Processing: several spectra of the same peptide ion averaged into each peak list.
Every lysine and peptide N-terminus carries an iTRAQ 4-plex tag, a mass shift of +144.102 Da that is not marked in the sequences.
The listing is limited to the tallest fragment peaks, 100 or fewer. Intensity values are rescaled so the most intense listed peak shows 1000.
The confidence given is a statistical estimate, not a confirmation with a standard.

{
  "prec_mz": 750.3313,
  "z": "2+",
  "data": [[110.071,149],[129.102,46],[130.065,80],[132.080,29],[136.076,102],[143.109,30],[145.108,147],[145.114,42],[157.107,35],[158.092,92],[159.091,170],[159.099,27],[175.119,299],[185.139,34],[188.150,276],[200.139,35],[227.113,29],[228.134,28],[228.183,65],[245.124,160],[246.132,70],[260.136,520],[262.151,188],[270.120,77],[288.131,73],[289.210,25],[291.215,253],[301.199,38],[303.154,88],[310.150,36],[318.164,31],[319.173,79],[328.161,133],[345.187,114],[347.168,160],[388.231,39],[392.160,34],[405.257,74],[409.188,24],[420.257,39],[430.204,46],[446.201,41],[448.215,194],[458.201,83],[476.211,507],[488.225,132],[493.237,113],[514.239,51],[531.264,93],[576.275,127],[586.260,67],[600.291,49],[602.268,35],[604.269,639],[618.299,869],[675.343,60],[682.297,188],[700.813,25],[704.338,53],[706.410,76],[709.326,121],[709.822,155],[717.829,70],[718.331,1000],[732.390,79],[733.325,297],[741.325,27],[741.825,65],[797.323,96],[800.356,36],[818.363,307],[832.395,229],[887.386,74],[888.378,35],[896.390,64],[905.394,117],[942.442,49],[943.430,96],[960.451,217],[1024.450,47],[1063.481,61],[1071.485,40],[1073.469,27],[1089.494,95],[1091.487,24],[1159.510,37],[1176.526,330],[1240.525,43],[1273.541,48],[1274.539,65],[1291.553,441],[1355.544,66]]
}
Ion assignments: 175.12 (y1 +R), 262.15 (y2 +S), 409.19 (y3 +M[Oxidation]), 682.30 (y5 +SW), 797.32 (y6 +D), 896.39 (y7 +V), 1024.45 (y8 +Q), 1240.53 (y10 +SE), 260.14 (b1 +D), 347.17 (b2 +S), 476.21 (b3 +E), 604.27 (b4 +Q), 818.36 (b6 +VD), 905.39 (b7 +S), 157.11 (y1-H2O), 158.09 (y1-NH3), 245.12 (y2-NH3), 345.19 (y3-CH4SO), 392.16 (y3-NH3), 531.26 (y4-CH4SO), 618.30 (y5-CH4SO), 733.33 (y6-CH4SO), 832.40 (y7-CH4SO), 960.45 (y8-CH4SO), 1089.49 (y9-CH4SO), 1176.53 (y10-CH4SO), 458.20 (b3-H2O), 586.26 (b4-H2O), 800.36 (b6-H2O), 887.39 (b7-H2O), 1073.47 (b8-H2O), 319.17 (a2), 448.22 (a3), 576.28 (a4), 718.33 (precursor-CH4SO²⁺), 741.33 (precursor-H2O²⁺), 159.09 (imm(W)), 145.11 (intact tag), 888.38 (b7-H2O M+1)
Candidate: DSEQVDSWM[Oxidation]SR
Conf.: very strong
Chemical formula: C58[13C]3H94N17[15N]O24S
Share of listed intensity explained: 66%

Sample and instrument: The sample under study is from Plasmodium falciparum. Spectra were acquired by HCD fragmentation.